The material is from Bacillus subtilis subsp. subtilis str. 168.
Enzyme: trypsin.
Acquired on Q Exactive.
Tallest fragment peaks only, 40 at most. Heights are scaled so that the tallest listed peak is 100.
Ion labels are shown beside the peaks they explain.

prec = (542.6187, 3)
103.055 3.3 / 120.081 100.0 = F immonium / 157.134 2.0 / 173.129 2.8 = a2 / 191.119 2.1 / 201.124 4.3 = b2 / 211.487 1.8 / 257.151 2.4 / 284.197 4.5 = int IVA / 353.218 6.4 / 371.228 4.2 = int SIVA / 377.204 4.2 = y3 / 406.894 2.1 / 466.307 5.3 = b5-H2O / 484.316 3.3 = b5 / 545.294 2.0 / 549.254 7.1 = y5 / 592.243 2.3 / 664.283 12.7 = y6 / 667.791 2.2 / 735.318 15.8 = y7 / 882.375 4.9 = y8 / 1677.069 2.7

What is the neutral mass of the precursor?
1624.834 Da, where the mass equals 3 times (m/z − 1.00728).

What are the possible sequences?
ISIVALFFAN[Deamidated]GDTEK
P(correct): 0.99

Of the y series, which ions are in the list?
y3, y5, y6, y7 and y8.

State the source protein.
Ribonucleoside-diphosphate reductase subunit alpha (nrdE, P50620), residues 122 to 136.

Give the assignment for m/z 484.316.
That peak, m/z 484.316, is b5: the first 5 residues (ISIVA), charge 1+.